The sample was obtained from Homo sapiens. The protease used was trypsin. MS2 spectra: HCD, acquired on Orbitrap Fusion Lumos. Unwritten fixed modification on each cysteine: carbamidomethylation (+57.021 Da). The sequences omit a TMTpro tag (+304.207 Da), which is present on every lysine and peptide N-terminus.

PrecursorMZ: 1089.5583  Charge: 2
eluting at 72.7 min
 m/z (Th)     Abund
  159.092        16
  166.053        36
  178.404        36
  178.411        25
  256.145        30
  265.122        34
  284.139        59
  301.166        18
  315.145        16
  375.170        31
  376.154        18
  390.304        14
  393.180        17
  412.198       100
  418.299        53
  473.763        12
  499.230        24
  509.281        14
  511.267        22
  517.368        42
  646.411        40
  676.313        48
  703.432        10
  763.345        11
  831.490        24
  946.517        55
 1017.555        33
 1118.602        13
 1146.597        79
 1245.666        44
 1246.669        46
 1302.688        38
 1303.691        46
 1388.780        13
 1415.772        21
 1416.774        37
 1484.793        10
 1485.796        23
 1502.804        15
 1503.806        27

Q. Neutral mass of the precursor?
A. Mass (neutral) 2177.102 Da, computed as (m/z − 1.00728) × 2.

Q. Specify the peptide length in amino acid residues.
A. 17 amino acid residues.

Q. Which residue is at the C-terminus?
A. Methionine, symbol M.

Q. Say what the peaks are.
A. 166.053 = y1, 265.122 = y2, 393.180 = y3, 676.313 = y5, 763.345 = y6, 418.299 = b1, 517.368 = b2, 646.411 = b3, 703.432 = b4, 831.490 = b5, 946.517 = b6, 1017.555 = b7, 1146.597 = b8, 1245.666 = b9, 1302.688 = b10, 1415.772 = b11, 1502.804 = b12, 375.170 = y3-H2O, 376.154 = y3-NH3, 1484.793 = b12-H2O, 390.304 = a1, 1118.602 = a8, 256.145 = int. PW-CO, 284.139 = int. PW, 315.145 = int. WQ, 412.198 = int. PWQ, 499.230 = int. SPWQ, 511.267 = int. PWQV, 159.092 = immonium W, 1246.669 = b9 iso1, 1303.691 = b10 iso1, 1503.806 = b12 iso1

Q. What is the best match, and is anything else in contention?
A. IVEGQDAEVGLSPWQVM(ox) 0.99

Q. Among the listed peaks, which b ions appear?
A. b1, b2, b3, b4, b5, b6, b7, b8, b9, b10, b11 and b12.

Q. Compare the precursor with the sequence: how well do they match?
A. +1.0 ppm, based on a calculated m/z of 1089.5572.

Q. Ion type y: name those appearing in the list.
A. y1, y2, y3, y5 and y6.

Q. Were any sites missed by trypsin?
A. Missed sites: 0.